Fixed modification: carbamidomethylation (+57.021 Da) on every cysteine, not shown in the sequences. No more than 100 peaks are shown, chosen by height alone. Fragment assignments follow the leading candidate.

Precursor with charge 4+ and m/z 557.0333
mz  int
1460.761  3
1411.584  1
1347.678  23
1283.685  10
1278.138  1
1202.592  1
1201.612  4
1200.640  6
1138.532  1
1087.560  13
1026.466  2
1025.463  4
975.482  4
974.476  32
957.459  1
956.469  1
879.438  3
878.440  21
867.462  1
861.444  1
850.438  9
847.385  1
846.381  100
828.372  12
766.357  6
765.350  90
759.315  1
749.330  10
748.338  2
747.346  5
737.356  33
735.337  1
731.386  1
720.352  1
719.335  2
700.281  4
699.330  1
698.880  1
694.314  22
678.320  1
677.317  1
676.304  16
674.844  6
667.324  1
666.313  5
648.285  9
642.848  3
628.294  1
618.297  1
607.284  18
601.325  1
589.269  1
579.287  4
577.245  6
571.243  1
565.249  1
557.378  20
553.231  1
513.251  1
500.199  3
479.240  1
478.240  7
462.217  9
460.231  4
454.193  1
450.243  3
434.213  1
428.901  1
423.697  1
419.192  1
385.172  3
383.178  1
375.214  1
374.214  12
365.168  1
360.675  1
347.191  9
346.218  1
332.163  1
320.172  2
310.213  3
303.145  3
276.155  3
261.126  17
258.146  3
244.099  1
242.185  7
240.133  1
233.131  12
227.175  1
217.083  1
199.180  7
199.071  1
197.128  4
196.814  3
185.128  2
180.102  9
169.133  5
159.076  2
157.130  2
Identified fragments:
  846.381 y8
  765.350 b7
  737.356 a7
  974.476 y9
  1347.678 y12
  694.314 b6
  878.440 b8
  607.284 b5
  261.126 int(LM(+15.99))
  676.304 b6-18
  1087.560 y10
  233.131 int(LM(+15.99)-28)
  828.372 y8-18
  1283.685 y12-64
  749.330 y7
  347.191 y3
  850.438 a8
  648.285 y6
  462.217 y4
  242.185 int(IK)
  478.240 b4
  199.180 int(II-28)
  1200.640 y11
  766.357 b7 iso1
  577.245 y5
  747.346 b7-18
  579.287 a5
  1025.463 b9
  975.482 y9 iso1
  460.231 b4-18
  879.438 b8 iso1
  258.146 y2-18
  1460.761 y13
  303.145 b2-17
  500.199 int(PTADD)
  385.172 int(PTAD)
  276.155 y2
  450.243 a4
  159.076 int(GT)
  320.172 b2
  185.128 int(AL)
  1026.466 b9 iso1
  227.175 int(II)
  423.697 y8^2
  847.385 y8 iso1
  332.163 int(ALM(+15.99))
  957.459 y9-17
  956.469 y9-18
  199.071 int(ES-18)
  383.178 b7^2
  589.269 b5-18
  479.240 b4 iso1
  419.192 int(SALM(+15.99))
  217.083 int(ES)
Candidate peptides:
#1 YRGTESALM(+15.99)IIKPTADDAEK (confidence 0.99)
Formula: C95H157N25O34S
Monoisotopic mass: 2224.1045 Da
Matched intensity: 83%
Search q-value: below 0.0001
Organism: Sordaria macrospora
Measured neutral mass: 2224.104 Da

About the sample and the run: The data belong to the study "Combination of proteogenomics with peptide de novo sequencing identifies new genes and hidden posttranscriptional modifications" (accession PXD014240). Derived from Sordaria macrospora. The sample: strain: R19027 (wild type); genotype: wild type; genome: PRJNA391581; material: mycelium; time: 7 days; medium: BMM liquid medium; method: trypsin digestion, pH 8. Protein cleavage by trypsin.